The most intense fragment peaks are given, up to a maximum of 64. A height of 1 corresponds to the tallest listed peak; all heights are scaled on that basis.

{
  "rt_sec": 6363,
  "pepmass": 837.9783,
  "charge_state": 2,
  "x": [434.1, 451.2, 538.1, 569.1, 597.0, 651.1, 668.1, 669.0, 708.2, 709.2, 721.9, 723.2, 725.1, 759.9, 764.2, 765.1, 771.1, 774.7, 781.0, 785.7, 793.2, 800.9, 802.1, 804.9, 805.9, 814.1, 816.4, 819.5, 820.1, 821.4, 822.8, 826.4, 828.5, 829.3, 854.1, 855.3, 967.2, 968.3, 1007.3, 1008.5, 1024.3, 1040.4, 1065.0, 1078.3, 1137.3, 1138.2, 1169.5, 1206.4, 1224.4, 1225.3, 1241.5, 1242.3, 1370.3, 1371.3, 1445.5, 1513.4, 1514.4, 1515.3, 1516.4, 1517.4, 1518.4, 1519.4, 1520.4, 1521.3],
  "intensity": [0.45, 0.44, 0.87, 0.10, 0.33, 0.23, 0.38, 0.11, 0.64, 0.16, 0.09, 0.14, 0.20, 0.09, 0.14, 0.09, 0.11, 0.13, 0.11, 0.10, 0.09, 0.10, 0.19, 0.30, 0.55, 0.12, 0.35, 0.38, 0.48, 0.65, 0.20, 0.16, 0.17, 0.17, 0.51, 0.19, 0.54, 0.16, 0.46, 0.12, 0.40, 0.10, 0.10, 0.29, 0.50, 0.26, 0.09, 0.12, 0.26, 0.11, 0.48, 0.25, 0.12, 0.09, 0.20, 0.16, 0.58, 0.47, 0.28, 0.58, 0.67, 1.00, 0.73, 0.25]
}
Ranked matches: {"(+304.21)-EYAGELGISK(+304.21)": "high, 99%"}
Modified residues: a TMTpro tag on the N-terminus and a TMTpro tag on K10 | Molecular formula: C63[13C]14H125N13[15N]4O23 | Precursor neutral mass: 1673.942 Da | Stretches of unproven order: none
Assignments: b1 at 434.1; y1 at 451.2; y2 at 538.1; a2 at 569.1; b2 at 597.0; y3 at 651.1; b3 at 668.1; b3 13C at 669.0; y4 at 708.2; y4 13C at 709.2; b4 at 725.1; y5 at 821.4; b5 at 854.1; b6 at 967.2; b6 13C at 968.3; y7 at 1007.3; y7 13C at 1008.5; b7 at 1024.3; y8 at 1078.3; b8 at 1137.3; b8 13C at 1138.2; b9-H2O at 1206.4; b9 at 1224.4; b9 13C at 1225.3; y9 at 1241.5; y9 13C at 1242.3

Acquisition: Organism: Bacillus phage SPO1. Conditions of this sample: material: phage-infected cell lysate; extract: soluble protein after heat treatment (PISA); multiplexed conditions: buffer control, 3′3′-cGAMP 200 µM, 3′3′-cGG 200 µM; heat gradient 48–58 °C. The proteins were cleaved with trypsin. Data were collected with CID fragmentation on Orbitrap Eclipse. Fragments were measured at unit resolution, so match them within 0.5 m/z.